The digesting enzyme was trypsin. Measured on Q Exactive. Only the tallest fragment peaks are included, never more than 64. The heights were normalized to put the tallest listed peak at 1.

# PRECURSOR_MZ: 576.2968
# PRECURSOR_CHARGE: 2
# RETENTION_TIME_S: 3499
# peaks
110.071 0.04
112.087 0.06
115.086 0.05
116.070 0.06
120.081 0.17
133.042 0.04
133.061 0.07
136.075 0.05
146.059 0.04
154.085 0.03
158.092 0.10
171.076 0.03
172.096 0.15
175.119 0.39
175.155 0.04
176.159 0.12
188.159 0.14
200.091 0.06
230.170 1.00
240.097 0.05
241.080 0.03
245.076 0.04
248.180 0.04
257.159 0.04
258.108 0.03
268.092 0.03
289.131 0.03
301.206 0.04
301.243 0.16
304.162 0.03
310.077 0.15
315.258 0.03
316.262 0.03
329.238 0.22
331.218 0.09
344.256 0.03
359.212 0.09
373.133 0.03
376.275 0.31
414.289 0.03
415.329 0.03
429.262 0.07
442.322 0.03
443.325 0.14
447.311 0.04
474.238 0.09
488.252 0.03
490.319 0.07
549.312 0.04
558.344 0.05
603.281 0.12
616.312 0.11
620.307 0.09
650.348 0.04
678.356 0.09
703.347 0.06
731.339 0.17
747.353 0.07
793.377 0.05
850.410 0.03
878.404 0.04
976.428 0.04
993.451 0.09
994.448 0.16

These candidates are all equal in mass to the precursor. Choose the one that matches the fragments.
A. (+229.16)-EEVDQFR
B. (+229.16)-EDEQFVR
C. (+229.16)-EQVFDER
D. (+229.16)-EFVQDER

B; (+229.16)-EDEQFVR. The b and y ions that match come to 4 for A, 9 for B, 4 for C and 4 for D.

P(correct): 99%
Fragment ions:
* 175.119 = y(1) +R
* 549.312 = y(4) +QFV
* 678.356 = y(5) +E
* 793.377 = y(6) +D
* 359.212 = b(1) +(+229.16)-E
* 474.238 = b(2) +D
* 603.281 = b(3) +E
* 731.339 = b(4) +Q
* 878.404 = b(5) +F
* 158.092 = y(1)-NH3
* 257.159 = y(2)-NH3
* 331.218 = a(1)
* 703.347 = a(4)
* 850.410 = a(5)
* 373.133 = int DEQ
* 112.087 = immonium R-NH3
* 120.081 = immonium F
* 230.170 = tag ion